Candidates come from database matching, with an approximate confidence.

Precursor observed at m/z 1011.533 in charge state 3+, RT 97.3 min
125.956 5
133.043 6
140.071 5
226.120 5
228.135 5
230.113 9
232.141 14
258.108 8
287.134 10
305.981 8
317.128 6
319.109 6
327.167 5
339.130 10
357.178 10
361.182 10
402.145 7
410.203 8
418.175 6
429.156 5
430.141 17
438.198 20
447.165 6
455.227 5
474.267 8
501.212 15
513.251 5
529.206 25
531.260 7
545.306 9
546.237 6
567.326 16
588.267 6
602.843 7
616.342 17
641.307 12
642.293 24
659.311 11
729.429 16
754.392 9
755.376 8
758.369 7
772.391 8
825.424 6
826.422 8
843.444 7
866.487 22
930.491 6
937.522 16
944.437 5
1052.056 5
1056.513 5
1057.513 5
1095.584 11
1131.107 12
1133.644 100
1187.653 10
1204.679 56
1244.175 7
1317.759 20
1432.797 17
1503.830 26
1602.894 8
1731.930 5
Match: QTGC[+57.0215]VLLASGSVQEVADIAPVAHLAAIEGR - almost certain, 99%
Modifications: carbamidomethylation on C4
Elemental formula: C130H218N38O43S
Calculated mass: 3031.5761 Da
Explained intensity: 84%
Cleavages seen: 24 of 29
Protein's organism: Clostridioides difficile
Measured neutral mass: 3031.577 Da
Order not fixed by the main ion series: Q1-T2, G10-V12, P20-V21, G29-R30
Interpreted peaks: C(cam) immonium (133.043), internal VQ (228.135), b2 (230.113), y2 (232.141), internal QE (258.108), b3 (287.134), internal GC[+57.0215]V (317.128), internal TGC[+57.0215] (319.109), internal VQE (357.178), y3 (361.182), internal TGC[+57.0215]V (418.175), b4-H2O (429.156), b4-NH3 (430.141), b4 (447.165), y4 (474.267), b5-NH3 (529.206), y5 (545.306), b5 (546.237), y11++ (567.326), y12++ (602.843), y6 (616.342), b6-H2O (641.307), b6-NH3 (642.293), b6 (659.311), y7 (729.429), b7-H2O (754.392), b7-NH3 (755.376), b7 (772.391), b8-H2O (825.424), b8-NH3 (826.422), b8 (843.444), y8 (866.487), y18++ (930.491), y9 (937.522), y21++ (1052.056), b11-H2O (1056.513), b11-NH3 (1057.513), y22++ (1095.584), y23++ (1131.107), y11 (1133.644), y24++ (1187.653), y12 (1204.679), y25++ (1244.175), y13 (1317.759), y14 (1432.797), y15 (1503.830), y16 (1602.894), y17 (1731.930)

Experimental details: Sample origin: Clostridioides difficile 630. Protease for the digest: trypsin. The instrument was Q Exactive HF, and the fragmentation method was HCD.